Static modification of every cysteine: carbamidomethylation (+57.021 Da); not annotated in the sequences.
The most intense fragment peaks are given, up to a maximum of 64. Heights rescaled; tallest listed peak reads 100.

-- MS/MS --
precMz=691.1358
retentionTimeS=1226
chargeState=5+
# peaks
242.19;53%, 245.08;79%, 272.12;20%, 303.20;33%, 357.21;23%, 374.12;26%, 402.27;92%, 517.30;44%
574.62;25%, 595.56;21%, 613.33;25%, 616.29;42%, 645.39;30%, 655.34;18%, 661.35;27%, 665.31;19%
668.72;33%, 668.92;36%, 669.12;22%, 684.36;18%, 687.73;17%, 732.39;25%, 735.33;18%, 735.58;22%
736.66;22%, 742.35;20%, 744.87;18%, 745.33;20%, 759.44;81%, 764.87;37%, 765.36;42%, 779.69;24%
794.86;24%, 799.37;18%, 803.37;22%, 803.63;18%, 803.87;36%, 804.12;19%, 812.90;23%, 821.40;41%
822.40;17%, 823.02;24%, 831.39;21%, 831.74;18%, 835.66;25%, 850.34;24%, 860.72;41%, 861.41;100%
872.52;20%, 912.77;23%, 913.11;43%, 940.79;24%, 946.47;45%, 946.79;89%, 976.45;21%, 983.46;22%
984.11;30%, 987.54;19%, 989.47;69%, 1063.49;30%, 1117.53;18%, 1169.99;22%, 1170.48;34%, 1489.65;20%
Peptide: LKDEETNEDSGRDLKPHEDQQDINKDVGVK
Confidence in the match: 99%
PTMs: none
Chemical formula: C142H231N43O57
Calculated monoisotopic mass: 3450.6499 Da
Precursor mass error: -2.1 ppm
Protein's organism: Homo sapiens
Measured neutral mass: 3450.643 Da
Identified fragments: 303.20 (y(3)); 402.27 (y(4)); 517.30 (y(5)); 645.39 (y(6)); 759.44 (y(7)); 872.52 (y(8)); 987.54 (y(9)); 812.90 (y(14)++); 861.41 (y(15)++); 574.62 (y(15)+++); 831.74 (y(22)+++); 912.77 (y(24)+++); 989.47 (y(26)+++); 242.19 (b(2)); 357.21 (b(3)); 1489.65 (b(13)); 745.33 (b(13)++); 779.69 (b(20)+++); 860.72 (b(22)+++); 613.33 (y(11)-H2O++); 687.73 (precursor-NH3^5); 245.08 (int(DE)); 272.12 (int(DVG)); 374.12 (int(DEE)); 913.11 (y(24)+++ iso1)

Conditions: The sample material stems from Homo sapiens. Sample details: clinical group: rheumatoid arthritis; material: CD4+ T cells; treatment: tocilizumab; time: 4 months; method: LC-MS/MS Q Exactive. The sample was digested using trypsin. Method used for fragmentation: HCD.